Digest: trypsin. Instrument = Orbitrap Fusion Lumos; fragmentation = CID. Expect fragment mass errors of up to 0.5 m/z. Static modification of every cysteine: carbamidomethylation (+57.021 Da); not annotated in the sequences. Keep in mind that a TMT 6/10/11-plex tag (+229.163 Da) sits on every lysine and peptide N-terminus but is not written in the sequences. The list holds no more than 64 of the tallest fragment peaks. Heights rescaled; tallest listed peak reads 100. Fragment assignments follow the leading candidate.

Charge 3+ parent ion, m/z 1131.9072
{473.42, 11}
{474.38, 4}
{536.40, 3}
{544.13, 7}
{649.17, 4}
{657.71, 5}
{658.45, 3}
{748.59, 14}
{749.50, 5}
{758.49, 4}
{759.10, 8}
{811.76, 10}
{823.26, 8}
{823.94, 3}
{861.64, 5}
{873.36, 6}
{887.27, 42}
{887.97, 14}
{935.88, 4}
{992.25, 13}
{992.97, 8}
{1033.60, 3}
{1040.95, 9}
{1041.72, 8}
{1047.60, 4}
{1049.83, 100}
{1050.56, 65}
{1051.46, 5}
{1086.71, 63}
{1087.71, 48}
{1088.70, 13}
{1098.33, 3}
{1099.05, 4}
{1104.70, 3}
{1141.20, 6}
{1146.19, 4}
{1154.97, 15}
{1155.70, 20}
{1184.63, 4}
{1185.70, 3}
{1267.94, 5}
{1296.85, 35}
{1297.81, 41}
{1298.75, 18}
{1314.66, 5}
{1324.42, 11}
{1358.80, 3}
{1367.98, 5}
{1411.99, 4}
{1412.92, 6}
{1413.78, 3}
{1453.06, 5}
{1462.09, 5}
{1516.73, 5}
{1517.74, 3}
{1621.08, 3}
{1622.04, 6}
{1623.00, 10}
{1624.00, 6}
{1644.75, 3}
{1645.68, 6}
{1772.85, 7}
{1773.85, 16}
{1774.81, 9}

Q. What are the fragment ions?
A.
m/z 473.42: y2 +PK
m/z 748.59: y5 +SST
m/z 861.64: y6 +I
m/z 1086.71: y8 +PQ
m/z 1296.85: y10 +PI
m/z 1411.99: y11 +D
m/z 1622.04: y13 +PL
m/z 811.76: y13^2
m/z 658.45: b3 +WLE
m/z 1047.60: b6 +TCQ
m/z 1184.63: b7 +H
m/z 758.49: b10^2 +ESD
m/z 1644.75: b11 +E
m/z 1772.85: b12 +Q
m/z 887.27: b12^2
m/z 992.25: b14^2 +PL
m/z 1049.83: b15^2 +D
m/z 1154.97: b17^2 +PI
m/z 1314.66: b20-H2O^2
m/z 474.38: y2+i
m/z 749.50: y5+i
m/z 1087.71: y8+i
m/z 1185.70: b7+i

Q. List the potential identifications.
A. WLETCQHESDEQPLDPIPQISSTPK (near certain, 99%)